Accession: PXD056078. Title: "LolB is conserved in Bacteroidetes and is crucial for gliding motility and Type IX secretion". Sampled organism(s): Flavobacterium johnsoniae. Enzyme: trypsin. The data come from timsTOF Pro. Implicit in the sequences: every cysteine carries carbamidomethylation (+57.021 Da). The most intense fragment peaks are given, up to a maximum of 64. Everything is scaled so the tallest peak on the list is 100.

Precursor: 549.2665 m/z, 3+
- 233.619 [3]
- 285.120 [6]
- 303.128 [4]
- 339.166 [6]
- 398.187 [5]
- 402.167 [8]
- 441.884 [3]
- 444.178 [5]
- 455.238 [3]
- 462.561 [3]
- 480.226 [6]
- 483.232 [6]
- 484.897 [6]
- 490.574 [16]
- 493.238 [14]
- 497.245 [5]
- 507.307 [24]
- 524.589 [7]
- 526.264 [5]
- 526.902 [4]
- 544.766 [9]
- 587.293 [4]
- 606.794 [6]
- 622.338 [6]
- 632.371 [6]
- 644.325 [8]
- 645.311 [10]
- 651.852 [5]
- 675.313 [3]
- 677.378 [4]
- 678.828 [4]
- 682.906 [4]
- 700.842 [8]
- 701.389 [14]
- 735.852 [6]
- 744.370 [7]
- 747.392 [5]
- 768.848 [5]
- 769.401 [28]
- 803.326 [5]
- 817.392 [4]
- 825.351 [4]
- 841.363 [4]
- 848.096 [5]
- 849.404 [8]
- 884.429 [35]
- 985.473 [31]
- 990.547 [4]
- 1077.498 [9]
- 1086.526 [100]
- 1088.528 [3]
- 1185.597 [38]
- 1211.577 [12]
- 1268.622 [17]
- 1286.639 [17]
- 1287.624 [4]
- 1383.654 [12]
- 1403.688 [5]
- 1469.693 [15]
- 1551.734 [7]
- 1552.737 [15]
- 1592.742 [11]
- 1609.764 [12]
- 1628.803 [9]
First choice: GTSNTVTTDFDGKFR (confident, 99%)
Modifications: none; Chemical formula: C70H108N20O26; Explained intensity: 54%; Backbone bonds with an ion: 10 of 14; Protein: SusC-like TonB-dependent receptor (Fjoh_3127, A5FF77); Position in protein: 47-61; Taxon: Flavobacterium johnsoniae; Order not fixed by the main ion series: G1-T2, G12-R15
Ions assigned:
- 233.619 [3] = none
- 285.120 [6] = none
- 303.128 [4] = none
- 339.166 [6] = none
- 398.187 [5] = none
- 402.167 [8] = none
- 441.884 [3] = none
- 444.178 [5] = b5-NH3
- 455.238 [3] = none
- 462.561 [3] = none
- 480.226 [6] = none
- 483.232 [6] = none
- 484.897 [6] = none
- 490.574 [16] = none
- 493.238 [14] = y8++
- 497.245 [5] = none
- 507.307 [24] = y4
- 524.589 [7] = none
- 526.264 [5] = none
- 526.902 [4] = none
- 544.766 [9] = none
- 587.293 [4] = none
- 606.794 [6] = none
- 622.338 [6] = y5
- 632.371 [6] = none
- 644.325 [8] = none
- 645.311 [10] = none
- 651.852 [5] = none
- 675.313 [3] = none
- 677.378 [4] = none
- 678.828 [4] = none
- 682.906 [4] = none
- 700.842 [8] = y12++
- 701.389 [14] = none
- 735.852 [6] = y13-NH3++
- 744.370 [7] = y13++
- 747.392 [5] = none
- 768.848 [5] = none
- 769.401 [28] = y6
- 803.326 [5] = none
- 817.392 [4] = none
- 825.351 [4] = none
- 841.363 [4] = none
- 848.096 [5] = none
- 849.404 [8] = none
- 884.429 [35] = y7
- 985.473 [31] = y8
- 990.547 [4] = none
- 1077.498 [9] = none
- 1086.526 [100] = y9
- 1088.528 [3] = none
- 1185.597 [38] = y10
- 1211.577 [12] = none
- 1268.622 [17] = y11-H2O
- 1286.639 [17] = y11
- 1287.624 [4] = none
- 1383.654 [12] = y12-NH3
- 1403.688 [5] = none
- 1469.693 [15] = y13-H2O
- 1551.734 [7] = none
- 1552.737 [15] = none
- 1592.742 [11] = none
- 1609.764 [12] = none
- 1628.803 [9] = none